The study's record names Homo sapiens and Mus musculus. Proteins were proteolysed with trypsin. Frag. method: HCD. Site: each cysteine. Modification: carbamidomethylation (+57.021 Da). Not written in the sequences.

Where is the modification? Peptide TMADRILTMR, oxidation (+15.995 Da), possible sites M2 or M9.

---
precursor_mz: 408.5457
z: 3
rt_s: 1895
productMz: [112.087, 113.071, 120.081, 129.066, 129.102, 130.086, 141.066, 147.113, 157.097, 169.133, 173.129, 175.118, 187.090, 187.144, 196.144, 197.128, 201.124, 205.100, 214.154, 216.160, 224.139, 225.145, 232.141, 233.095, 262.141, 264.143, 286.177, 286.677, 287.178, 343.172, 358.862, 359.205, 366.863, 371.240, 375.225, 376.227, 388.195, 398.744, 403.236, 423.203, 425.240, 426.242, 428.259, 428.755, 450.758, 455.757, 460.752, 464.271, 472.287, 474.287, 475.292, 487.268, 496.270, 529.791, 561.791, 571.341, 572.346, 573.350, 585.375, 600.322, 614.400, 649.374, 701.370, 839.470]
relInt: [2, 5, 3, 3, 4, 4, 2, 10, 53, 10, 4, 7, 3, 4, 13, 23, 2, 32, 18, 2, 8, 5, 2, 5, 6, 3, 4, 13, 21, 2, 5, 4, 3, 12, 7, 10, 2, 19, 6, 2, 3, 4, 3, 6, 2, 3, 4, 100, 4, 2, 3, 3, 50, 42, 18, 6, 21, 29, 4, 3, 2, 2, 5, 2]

What is seen for b2 at 233.095, y6(2+) at 403.236 and y8(2+) at 496.270 fits M9 and does not fit M2. M9 is the modified position, so the peptide reads TMADRILTM(+15.99)R.

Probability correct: 0.99
Annotation: {"112.087": "Imm-R-17", "175.118": "y1", "205.100": "a2", "233.095": "b2", "359.205": "y3-64", "371.240": "y6-64(2+)", "403.236": "y6(2+)", "423.203": "y3", "428.755": "y7-64(2+)", "460.752": "y7(2+)", "464.271": "y8-64(2+)", "472.287": "y4-64", "487.268": "y8-18(2+)", "496.270": "y8(2+)", "529.791": "y9-64(2+)", "561.791": "y9(2+)", "585.375": "y5-64", "649.374": "y5"}